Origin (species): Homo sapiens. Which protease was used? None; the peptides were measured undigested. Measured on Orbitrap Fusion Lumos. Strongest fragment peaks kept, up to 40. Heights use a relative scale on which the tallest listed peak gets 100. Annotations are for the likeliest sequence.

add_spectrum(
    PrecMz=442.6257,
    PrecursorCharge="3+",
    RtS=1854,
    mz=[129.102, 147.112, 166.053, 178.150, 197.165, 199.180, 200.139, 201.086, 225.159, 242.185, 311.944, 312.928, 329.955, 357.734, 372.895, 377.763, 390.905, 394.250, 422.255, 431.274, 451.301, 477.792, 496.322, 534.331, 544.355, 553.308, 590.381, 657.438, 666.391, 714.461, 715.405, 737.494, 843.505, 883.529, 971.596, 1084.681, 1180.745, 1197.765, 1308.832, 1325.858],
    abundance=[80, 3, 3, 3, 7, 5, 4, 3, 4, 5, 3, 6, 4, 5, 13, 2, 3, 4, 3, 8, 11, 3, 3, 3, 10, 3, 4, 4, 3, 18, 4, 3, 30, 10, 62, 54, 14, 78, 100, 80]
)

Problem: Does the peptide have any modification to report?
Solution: No modification to report.

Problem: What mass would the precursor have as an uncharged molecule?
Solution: 1324.855 Da, found by subtracting 1.00728 from the m/z and multiplying the difference by 3.

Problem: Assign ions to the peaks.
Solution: 129.102 (y1-H2O), 147.112 (y1), 225.159 (b2-NH3), 242.185 (b2), 357.734 (y6(2+)), 422.255 (y7(2+)), 431.274 (y3), 477.792 (y8-NH3(2+)), 534.331 (y9-NH3(2+)), 544.355 (y4), 590.381 (b10(2+)), 657.438 (y5), 714.461 (y6), 843.505 (y7), 971.596 (y8), 1084.681 (y9), 1325.858 (precursor)

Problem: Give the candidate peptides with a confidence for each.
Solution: LKIKEGLLRQK (prob. 0.99)

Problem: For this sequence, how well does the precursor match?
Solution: Calculation gives m/z 442.6258, hence an error of -0.1 ppm.